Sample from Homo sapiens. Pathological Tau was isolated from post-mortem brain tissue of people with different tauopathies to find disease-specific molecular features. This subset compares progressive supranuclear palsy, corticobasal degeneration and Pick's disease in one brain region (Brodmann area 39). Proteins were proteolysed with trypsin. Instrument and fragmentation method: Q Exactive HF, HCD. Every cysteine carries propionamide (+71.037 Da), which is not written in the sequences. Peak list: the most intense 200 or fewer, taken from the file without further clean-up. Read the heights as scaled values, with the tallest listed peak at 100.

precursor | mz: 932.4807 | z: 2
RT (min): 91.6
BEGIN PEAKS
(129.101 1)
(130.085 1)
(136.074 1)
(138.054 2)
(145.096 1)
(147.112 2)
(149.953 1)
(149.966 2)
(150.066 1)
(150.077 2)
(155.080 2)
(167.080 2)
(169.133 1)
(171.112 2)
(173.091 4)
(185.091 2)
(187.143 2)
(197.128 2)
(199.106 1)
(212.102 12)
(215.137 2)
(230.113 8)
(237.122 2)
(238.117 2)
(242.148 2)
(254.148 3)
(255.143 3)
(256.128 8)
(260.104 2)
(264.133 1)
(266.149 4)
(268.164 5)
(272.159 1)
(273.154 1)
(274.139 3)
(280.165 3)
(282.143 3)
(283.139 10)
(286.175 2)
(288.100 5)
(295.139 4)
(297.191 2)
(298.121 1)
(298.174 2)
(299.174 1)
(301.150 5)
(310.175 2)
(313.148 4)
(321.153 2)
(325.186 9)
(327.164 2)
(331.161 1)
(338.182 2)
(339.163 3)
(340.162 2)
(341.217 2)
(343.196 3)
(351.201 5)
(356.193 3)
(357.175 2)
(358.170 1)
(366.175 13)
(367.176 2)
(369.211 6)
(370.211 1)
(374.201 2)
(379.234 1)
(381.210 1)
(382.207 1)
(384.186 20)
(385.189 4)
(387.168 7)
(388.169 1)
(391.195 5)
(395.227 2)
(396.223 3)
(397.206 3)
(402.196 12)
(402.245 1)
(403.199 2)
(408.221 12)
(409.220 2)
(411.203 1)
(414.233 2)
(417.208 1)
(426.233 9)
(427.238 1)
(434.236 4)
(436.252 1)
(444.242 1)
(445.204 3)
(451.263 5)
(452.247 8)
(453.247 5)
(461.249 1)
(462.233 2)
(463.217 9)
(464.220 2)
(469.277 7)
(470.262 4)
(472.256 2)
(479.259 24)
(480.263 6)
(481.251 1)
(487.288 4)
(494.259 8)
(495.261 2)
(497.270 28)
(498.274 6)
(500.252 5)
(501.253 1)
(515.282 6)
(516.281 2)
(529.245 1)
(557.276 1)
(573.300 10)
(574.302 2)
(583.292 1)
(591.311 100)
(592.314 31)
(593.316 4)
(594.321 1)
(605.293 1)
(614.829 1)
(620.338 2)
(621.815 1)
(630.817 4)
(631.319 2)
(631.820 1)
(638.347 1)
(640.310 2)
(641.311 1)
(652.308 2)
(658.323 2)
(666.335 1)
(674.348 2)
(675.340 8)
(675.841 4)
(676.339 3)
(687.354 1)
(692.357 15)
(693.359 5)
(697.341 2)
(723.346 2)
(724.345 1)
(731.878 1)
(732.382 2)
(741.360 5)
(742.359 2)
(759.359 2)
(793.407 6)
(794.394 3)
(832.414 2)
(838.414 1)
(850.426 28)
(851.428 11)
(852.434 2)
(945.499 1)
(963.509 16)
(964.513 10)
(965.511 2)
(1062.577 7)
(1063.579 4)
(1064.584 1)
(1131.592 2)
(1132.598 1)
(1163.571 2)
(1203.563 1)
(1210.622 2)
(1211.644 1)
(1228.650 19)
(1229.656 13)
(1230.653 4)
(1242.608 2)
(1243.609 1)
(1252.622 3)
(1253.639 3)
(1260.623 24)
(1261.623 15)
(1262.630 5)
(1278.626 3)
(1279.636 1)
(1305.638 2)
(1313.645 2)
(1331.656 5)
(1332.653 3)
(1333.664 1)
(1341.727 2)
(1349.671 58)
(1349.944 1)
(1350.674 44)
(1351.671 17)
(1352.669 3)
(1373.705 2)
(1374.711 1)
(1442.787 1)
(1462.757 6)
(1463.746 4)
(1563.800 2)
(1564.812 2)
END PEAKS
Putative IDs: {"GATATLP(ox)CVLGTTPPSYK": "moderate, 75%"}
Neutral mass: 1862.947 Da
Assigned peaks:
| m/z | ion |
|---|---|
| 147.112 | y1 |
| 310.175 | y2 |
| 397.206 | y3 |
| 494.259 | y4 |
| 591.311 | y5 |
| 692.357 | y6 |
| 793.407 | y7 |
| 850.426 | y8 |
| 963.509 | y9 |
| 1062.577 | y10 |
| 1349.671 | y12 |
| 675.340 | y12++ |
| 1462.757 | y13 |
| 731.878 | y13++ |
| 1563.800 | y14 |
| 230.113 | b3 |
| 301.150 | b4 |
| 402.196 | b5 |
| 515.282 | b6 |
| 129.101 | y1-H2O |
| 130.085 | y1-NH3 |
| 573.300 | y5-H2O |
| 674.348 | y6-H2O |
| 832.414 | y8-H2O |
| 945.499 | y9-H2O |
| 1331.656 | y12-H2O |
| 666.335 | y12-H2O++ |
| 212.102 | b3-H2O |
| 283.139 | b4-H2O |
| 384.186 | b5-H2O |
| 497.270 | b6-H2O |
| 273.154 | a4 |
| 374.201 | a5 |
| 487.288 | a6 |
| 145.096 | internal AT-CO |
| 155.080 | internal AT-H2O |
| 167.080 | internal PS-H2O |
| 171.112 | internal LG |
| 173.091 | internal AT |
| 185.091 | internal PS |
| 187.143 | internal TL-CO |
| 197.128 | internal TL-H2O |
| 199.106 | internal TP |
| 215.137 | internal TL |
| 254.148 | internal LGT-H2O |
| 256.128 | internal TAT-H2O |
| 260.104 | internal P(ox)C-CO |
| 264.133 | internal PPS-H2O |
| 268.164 | internal ATL-H2O |
| 272.159 | internal LGT |
| 274.139 | internal TAT |
| 282.143 | internal PPS |
| 286.175 | internal ATL |
| 288.100 | internal P(ox)C |
| 357.175 | internal GTTP |
| 387.168 | internal P(ox)CV |
| 445.204 | internal PPSY |
| 500.252 | internal LP(ox)CV |
| 557.276 | internal P(ox)CVLG |
| 658.323 | internal P(ox)CVLGT |
| 136.074 | imm Y |
| 385.189 | b5-H2O isotope |
| 388.169 | internal P(ox)CV isotope |
| 403.199 | b5 isotope |
| 495.261 | y4 isotope |
| 498.274 | b6-H2O isotope |
| 501.253 | internal LP(ox)CV isotope |
| 516.281 | b6 isotope |
| 574.302 | y5-H2O isotope |
| 592.314 | y5 isotope |
| 593.316 | y5 2nd isotope |
| 594.321 | y5 3rd isotope |
| 675.841 | y12++ isotope |
| 676.339 | y12++ 2nd isotope |
| 693.359 | y6 isotope |
| 732.382 | y13++ isotope |
| 851.428 | y8 isotope |
| 852.434 | y8 2nd isotope |
| 964.513 | y9 isotope |
| 965.511 | y9 2nd isotope |
| 1063.579 | y10 isotope |
| 1064.584 | y10 2nd isotope |
| 1332.653 | y12-H2O isotope |
| 1333.664 | y12-H2O 2nd isotope |
| 1350.674 | y12 isotope |
| 1351.671 | y12 2nd isotope |
| 1352.669 | y12 3rd isotope |
| 1564.812 | y14 isotope |